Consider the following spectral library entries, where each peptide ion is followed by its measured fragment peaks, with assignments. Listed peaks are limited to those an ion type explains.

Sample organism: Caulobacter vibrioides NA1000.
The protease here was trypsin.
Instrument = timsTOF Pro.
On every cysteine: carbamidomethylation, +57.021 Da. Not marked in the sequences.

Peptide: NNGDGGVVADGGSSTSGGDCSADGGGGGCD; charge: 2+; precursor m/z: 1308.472
[713.322:999] "b8"
[465.135:878] "y5"
[1299.468:647] "prec-18^2+"
[695.305:540] "b8-18"
[852.276:534] "y10"
[614.246:522] "b7"
[784.357:520] "b9"
[579.173:484] "y7"
[597.226:457] "b7-17"
[694.210:383] "y8"
[956.411:226] "b11"
[1013.420:224] "b12"
[899.378:209] "b10"
[294.075:201] "y2"
[1328.401:199] "y15"
[401.140:197] "b4"
[275.080:131] "int. GGC"
[1012.309:123] "y11"
[522.158:117] "y6"
[1083.443:105] "b13-17"
[1100.464:105] "b13"
[756.366:97] "a9"
Reliability: almost certain